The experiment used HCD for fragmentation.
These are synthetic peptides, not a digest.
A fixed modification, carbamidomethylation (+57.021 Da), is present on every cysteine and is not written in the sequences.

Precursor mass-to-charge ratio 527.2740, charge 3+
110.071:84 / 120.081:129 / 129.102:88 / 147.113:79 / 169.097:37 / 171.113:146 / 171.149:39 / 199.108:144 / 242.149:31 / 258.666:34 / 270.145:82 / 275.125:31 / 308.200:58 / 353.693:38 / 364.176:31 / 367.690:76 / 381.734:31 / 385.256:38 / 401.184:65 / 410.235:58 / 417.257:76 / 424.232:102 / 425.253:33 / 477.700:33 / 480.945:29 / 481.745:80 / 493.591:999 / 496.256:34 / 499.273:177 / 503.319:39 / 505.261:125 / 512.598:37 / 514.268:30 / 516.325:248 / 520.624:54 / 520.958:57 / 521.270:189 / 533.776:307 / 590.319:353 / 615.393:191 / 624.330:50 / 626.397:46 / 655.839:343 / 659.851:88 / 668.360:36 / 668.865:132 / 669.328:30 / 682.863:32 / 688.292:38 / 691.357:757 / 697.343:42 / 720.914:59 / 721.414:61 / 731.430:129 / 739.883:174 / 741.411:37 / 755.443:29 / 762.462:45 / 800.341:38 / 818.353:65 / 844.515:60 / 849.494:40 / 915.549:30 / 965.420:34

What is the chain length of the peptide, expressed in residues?
Residue count: 14.

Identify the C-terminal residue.
Lysine (K).

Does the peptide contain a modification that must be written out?
No reportable modification.

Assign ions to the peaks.
120.081  Imm-F
129.102  y1-H2O
147.113  y1
169.097  int. PA
171.113  a2
199.108  b2
242.149  a3
258.666  y4 2+
270.145  b3
308.200  y5 2+
381.734  y6 2+
401.184  b4
417.257  y3
425.253  y7 2+
493.591  y13 3+
496.256  b5-H2O
505.261  y8 2+
514.268  b5
516.325  y4
521.270  precursor-H2O 3+
533.776  y9 2+
590.319  y10 2+
615.393  y5
655.839  y11 2+
691.357  y12 2+
739.883  y13 2+
762.462  y6
800.341  b8-H2O
818.353  b8
849.494  y7
965.420  b9

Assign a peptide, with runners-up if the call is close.
1. TPAMIGCSFVVNRK [0.99]
Probable second peptide in the scan: HHKPYALDLTAALK/3 at m/z 526.63, with b2 275.125, y5 503.319, y7 731.430, y8 844.515, y9 915.549